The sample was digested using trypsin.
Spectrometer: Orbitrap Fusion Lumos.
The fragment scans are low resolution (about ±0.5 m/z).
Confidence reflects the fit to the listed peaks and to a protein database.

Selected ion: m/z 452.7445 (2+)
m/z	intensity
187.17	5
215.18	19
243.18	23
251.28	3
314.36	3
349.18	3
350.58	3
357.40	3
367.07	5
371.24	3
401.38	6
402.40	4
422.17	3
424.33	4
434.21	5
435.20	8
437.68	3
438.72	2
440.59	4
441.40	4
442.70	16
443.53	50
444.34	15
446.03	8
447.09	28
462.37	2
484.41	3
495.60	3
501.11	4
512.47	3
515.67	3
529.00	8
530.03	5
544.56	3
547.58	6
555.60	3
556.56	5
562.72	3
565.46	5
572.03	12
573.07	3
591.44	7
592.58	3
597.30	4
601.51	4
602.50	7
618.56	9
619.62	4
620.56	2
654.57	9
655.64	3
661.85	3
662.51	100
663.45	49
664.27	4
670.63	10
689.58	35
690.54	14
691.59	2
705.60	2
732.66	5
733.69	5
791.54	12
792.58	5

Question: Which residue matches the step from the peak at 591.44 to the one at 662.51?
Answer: Peak-to-peak difference 71.07; matches alanine (A), residue mass 71.04.

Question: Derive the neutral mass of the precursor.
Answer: 903.474 Da, where the mass equals 2 times (m/z − 1.00728).

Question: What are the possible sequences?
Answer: LEAEIAMK
Confidence in the match: probable

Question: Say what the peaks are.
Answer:
215.18	a2
243.18	b2
314.36	b3
462.37	y4
556.56	b5
591.44	y5
592.58	y5 iso1
662.51	y6
663.45	y6 iso1
791.54	y7
792.58	y7 iso1

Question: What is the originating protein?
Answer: Phosphoribulokinase/uridine kinase domain-containing protein (SELMODRAFT_97903, D8RPL1), residues 276 to 283; it is shared, with other genes numbering 1.

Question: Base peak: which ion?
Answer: The ion y6 accounts for m/z 662.51: the last 6 residues (AEIAMK), charge 1+.